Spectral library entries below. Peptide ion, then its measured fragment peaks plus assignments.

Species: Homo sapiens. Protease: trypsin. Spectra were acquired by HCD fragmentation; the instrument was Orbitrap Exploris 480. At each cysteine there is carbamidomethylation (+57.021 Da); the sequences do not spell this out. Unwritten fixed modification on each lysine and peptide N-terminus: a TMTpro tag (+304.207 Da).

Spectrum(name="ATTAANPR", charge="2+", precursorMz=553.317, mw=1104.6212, msms=[(945.4926, 100), (950.5118, 76), (944.4916, 54), (255.1446, 29, "y2-NH3"), (720.4195, 17, "b5"), (834.4623, 17, "b6"), (272.1711, 16, "y2"), (175.1185, 16, "y1"), (649.3829, 14, "b4"), (323.2244, 12), (730.3823, 9, "y7"), (933.4866, 9), (928.4681, 8), (230.1696, 8), (369.1873, 8, "y3-NH3"), (376.2505, 8, "b1"), (927.4683, 7), (876.4658, 7), (158.0921, 6, "y1-NH3"), (305.2138, 6, "cleaved tag"), (578.3454, 6, "b3"), (115.0863, 6), (901.4667, 6), (112.0866, 5, "imm(R-NH3)"), (974.4920, 5), (629.3361, 5, "y6"), (140.0816, 5), (874.4575, 4), (906.4810, 4), (873.4558, 4), (801.4207, 4), (806.4678, 4, "a6"), (973.4891, 4), (233.1797, 4), (931.4762, 4), (531.3040, 4), (978.5090, 4), (232.1765, 4), (930.4780, 3), (477.2979, 3, "b2")])
Certainty: 99%

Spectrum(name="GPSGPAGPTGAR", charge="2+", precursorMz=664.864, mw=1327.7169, msms=[(1174.6038, 100), (1173.6019, 94), (1171.5969, 80), (1168.5857, 67), (1167.5859, 54), (967.4933, 29, "y11"), (362.2350, 19, "b1"), (1099.5585, 18), (828.4517, 17, "b7"), (1156.5804, 15), (771.4299, 15, "b6"), (175.1185, 15, "y1"), (603.3409, 12, "b4"), (1024.5145, 12), (230.1697, 12), (783.4093, 11, "y9"), (1155.5774, 11), (1154.5748, 11), (726.3879, 10, "y8"), (1151.5616, 9), (1150.5618, 9), (305.2137, 8, "cleaved tag"), (558.2984, 7, "y6"), (546.3193, 7, "b3"), (1201.5953, 6), (541.2708, 6, "y6-NH3"), (272.1713, 6), (1096.5499, 6), (1199.5931, 5), (743.4359, 5, "a6"), (501.2761, 5, "y5"), (158.0921, 5, "y1-NH3"), (484.2500, 5, "y11++"), (709.3602, 5, "y8-NH3"), (1153.5735, 5), (950.4669, 4, "y11-NH3"), (642.8514, 4), (233.1798, 4), (766.3829, 4, "y9-NH3"), (451.3189, 4)])
Certainty: 99%